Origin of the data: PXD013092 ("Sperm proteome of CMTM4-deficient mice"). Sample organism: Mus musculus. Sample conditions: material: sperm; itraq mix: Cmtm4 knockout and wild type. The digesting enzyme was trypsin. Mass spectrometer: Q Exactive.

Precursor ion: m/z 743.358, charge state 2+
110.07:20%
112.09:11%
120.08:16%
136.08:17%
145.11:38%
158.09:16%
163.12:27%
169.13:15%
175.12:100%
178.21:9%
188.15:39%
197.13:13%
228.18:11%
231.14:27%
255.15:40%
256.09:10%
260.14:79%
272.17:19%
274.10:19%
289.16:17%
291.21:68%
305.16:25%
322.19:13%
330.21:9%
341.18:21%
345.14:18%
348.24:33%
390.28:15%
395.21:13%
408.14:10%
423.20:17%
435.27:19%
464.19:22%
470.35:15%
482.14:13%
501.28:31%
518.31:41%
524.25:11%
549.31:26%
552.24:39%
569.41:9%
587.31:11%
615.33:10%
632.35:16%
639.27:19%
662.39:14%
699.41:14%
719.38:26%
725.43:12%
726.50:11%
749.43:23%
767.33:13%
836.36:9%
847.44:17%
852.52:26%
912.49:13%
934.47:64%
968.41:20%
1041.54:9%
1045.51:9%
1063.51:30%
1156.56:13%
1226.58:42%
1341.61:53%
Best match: (+144.10)-DYESQSNPVFR
Conf.: 99%
PTMs: an iTRAQ 4-plex tag on the N-terminus
Calculated monoisotopic mass: 1484.7018 Da
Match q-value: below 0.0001
Protein's organism: Mus musculus
Neutral mass: 1484.701 Da
Order taken from the database: P8-V9
Assignments: 175.12 is y1; 322.19 is y2; 518.31 is y4; 632.35 is y5; 719.38 is y6; 847.44 is y7; 934.47 is y8; 1063.51 is y9; 1226.58 is y10; 260.14 is b1; 423.20 is b2; 552.24 is b3; 639.27 is b4; 767.33 is b5; 968.41 is b7; 158.09 is y1-NH3; 305.16 is y2-NH3; 501.28 is y4-NH3; 615.33 is y5-NH3; 1045.51 is y9-H2O; 836.36 is b6-H2O; 395.21 is a2; 524.25 is a3; 169.13 is int(PV-CO); 197.13 is int(PV); 345.14 is int(ESQ); 112.09 is Imm-R-NH3; 120.08 is Imm-F; 136.08 is Imm-Y; 145.11 is tag ion